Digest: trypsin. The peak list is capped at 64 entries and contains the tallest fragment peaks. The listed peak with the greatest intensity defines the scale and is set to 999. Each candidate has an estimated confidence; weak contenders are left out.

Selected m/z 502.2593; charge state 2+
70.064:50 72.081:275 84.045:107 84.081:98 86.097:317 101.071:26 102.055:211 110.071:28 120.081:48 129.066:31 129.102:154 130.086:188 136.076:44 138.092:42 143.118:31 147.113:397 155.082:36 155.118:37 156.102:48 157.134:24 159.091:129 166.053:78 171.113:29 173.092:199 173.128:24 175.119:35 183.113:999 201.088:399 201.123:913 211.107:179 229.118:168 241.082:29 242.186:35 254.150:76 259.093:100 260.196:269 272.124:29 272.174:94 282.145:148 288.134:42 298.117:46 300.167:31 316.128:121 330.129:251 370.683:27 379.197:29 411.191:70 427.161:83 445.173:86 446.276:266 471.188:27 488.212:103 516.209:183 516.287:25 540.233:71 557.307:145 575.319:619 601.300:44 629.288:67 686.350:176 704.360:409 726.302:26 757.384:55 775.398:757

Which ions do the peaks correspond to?
201.123 = a2, 775.398 = y6, 575.319 = y4, 704.360 = y5, 201.088 = int AE, 147.113 = y1, 86.097 = Imm-L/I, 72.081 = Imm-V, 260.196 = y2, 446.276 = y3, 330.129 = int AEE, 102.055 = a1, 173.092 = int AE-CO, 130.086 = y1-NH3, 516.209 = int AEEW, 211.107 = b2-H2O, 686.350 = y5-H2O, 229.118 = b2, 129.102 = y1-H2O, 282.145 = b3-H2O, 557.307 = y4-H2O, 159.091 = Imm-W, 316.128 = int EW, 84.045 = Imm-E-H2O, 259.093 = int EE, 84.081 = Imm-K-NH3, 445.173 = int EEW, 427.161 = int EEW-H2O, 540.233 = b5-H2O, 411.191 = b4-H2O, 757.384 = y6-H2O, 298.117 = int EW-H2O, 288.134 = int EW-CO, 242.186 = y2-H2O, 143.118 = int VA-CO, 379.197 = y6-H2O++, 171.113 = int VA, 241.082 = int EE-H2O, 726.302 = b6-H2O

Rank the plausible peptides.
EVAEEWIK (prob. 99%)